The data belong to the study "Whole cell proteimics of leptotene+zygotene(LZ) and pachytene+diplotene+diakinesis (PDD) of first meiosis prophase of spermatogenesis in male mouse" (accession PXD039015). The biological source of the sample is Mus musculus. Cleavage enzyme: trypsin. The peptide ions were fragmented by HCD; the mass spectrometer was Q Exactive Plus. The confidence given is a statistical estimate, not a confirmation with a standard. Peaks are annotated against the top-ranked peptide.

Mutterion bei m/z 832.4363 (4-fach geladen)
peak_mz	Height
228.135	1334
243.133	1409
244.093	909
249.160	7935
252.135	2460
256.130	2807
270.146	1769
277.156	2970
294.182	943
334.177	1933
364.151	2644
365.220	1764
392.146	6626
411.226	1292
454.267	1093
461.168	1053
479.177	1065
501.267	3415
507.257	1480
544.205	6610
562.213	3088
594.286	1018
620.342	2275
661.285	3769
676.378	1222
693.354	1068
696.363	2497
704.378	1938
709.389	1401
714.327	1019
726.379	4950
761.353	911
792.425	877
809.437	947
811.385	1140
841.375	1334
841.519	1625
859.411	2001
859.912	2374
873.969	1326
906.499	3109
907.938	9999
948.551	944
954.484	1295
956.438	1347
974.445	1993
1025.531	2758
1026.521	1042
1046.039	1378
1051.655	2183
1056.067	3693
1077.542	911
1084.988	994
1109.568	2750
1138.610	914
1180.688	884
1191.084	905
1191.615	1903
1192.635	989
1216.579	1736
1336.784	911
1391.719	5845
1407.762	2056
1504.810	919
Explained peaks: 841.52 = y7; 1051.66 = y9 +PL; 1180.69 = y10 +E; 1336.78 = y12 +GV; 906.50 = y16²⁺; 1056.07 = y19²⁺ +PAM; 704.38 = y19³⁺; 974.45 = b10; 1216.58 = b12 +LE; 956.44 = b10-H2O; 1109.57 = p³⁺
Sequence: KDEGLTN(deam)GGTLEPAMPNTYGVEPLPQEVLKK - tentative